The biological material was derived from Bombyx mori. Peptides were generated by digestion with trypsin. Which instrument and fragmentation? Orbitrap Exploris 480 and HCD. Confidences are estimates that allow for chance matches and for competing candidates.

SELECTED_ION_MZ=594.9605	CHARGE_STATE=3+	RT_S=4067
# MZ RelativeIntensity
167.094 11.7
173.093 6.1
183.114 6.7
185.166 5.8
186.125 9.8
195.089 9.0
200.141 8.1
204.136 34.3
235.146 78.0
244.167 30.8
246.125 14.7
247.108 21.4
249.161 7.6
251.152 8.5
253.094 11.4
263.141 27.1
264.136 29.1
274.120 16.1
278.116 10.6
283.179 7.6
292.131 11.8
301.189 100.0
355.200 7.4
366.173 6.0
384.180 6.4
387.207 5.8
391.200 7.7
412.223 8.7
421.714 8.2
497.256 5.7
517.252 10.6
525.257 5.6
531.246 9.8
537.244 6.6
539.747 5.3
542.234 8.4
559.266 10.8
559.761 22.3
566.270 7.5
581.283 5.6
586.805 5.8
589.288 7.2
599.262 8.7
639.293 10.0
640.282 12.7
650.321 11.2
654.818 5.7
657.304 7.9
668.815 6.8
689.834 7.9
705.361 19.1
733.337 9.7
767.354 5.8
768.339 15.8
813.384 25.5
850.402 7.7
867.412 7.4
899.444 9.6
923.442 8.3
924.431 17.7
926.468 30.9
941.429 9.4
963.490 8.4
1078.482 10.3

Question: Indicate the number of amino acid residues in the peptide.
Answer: 16 residues long.

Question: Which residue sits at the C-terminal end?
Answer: It is lysine (K).

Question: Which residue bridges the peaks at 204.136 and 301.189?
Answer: A residue mass of 97.053, that of proline (P), matches the observed gap of 97.053.

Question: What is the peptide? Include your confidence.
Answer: QYIHDQVGHGAFEPGK [confident, 99%]

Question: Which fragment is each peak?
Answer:
301.189 y3
204.136 y2
264.136 a2
559.761 b10-NH3^2+
705.361 y7
924.431 b8-NH3
274.120 b2-H2O
768.339 b6-NH3
640.282 b5-NH3
292.131 b2
167.094 GH-CO internal
253.094 HD internal
559.266 b10-H2O^2+
639.293 b5-H2O
531.246 b9-NH3^2+
186.125 y2-H2O
733.337 b13-NH3^2+
899.444 y9
195.089 GH internal
412.223 y4-H2O
251.152 IH internal
923.442 b8-H2O
421.714 y8^2+
657.304 b5
689.834 y13^2+
283.179 y3-H2O
867.412 b7-NH3
589.288 precursor-NH3^3+
668.815 b12-NH3^2+
384.180 b6-H2O^2+
387.207 b3-H2O
767.354 b6-H2O

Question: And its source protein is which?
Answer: Egg-specific protein (693022, Q17219), residues 379 to 394.